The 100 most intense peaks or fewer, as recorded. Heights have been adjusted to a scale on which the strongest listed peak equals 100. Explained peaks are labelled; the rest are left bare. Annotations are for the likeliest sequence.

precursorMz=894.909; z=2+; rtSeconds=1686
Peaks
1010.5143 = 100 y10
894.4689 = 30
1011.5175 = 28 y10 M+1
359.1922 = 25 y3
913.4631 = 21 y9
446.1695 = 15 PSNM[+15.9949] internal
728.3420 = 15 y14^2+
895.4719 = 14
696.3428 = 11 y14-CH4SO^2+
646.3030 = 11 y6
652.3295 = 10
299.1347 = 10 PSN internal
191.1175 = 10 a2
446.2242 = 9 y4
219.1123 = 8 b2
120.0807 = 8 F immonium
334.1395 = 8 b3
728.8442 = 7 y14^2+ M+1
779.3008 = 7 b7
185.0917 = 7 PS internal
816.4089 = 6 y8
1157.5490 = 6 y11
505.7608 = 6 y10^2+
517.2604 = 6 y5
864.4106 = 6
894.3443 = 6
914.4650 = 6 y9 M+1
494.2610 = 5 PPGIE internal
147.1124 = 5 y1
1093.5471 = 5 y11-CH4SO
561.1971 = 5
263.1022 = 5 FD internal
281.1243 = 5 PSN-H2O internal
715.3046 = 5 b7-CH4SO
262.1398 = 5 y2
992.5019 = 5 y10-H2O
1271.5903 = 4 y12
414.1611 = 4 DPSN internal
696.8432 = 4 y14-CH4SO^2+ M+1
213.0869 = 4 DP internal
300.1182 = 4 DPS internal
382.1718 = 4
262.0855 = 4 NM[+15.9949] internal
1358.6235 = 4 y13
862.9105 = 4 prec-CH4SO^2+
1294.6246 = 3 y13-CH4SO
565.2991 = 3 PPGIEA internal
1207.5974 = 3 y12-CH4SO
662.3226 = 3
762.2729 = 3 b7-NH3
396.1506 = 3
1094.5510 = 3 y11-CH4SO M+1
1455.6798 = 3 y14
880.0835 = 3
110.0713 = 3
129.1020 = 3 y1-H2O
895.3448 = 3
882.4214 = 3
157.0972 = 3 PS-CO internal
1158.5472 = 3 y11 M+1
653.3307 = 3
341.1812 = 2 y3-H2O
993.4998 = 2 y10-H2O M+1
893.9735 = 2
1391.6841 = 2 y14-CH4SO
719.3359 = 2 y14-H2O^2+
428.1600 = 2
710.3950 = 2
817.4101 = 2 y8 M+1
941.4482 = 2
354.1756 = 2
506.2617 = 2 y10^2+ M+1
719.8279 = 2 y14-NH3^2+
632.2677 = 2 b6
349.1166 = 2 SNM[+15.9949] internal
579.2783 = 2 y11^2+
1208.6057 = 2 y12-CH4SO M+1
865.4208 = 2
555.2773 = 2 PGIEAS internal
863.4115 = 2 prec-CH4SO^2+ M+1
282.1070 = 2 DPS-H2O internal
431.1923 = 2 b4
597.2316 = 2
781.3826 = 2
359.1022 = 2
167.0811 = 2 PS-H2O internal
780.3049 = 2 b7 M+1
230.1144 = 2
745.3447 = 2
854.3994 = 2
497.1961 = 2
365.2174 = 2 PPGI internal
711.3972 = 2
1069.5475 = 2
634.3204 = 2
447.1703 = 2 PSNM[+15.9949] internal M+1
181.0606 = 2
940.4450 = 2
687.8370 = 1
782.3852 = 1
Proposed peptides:
1) AFDPSNM[+15.9949]PPGIEASPDK: 99%
Molecular formula: C77H117N19O28S; Calculated monoisotopic mass: 1787.8036 Da; Matched intensity: 78%; Backbone bonds with an ion: 14 of 16; Protein: Catalase (CAT, P04040); Protein's organism: Homo sapiens

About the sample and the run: The sample was prepared from Homo sapiens. The sample: clinical group: histologically normal; time: adult; material: liver; extract: SDS-PAGE gel protein fractionation; method: gel fractionation, LTQ Orbitrap Velos; fraction: 05. Method used for fragmentation: HCD.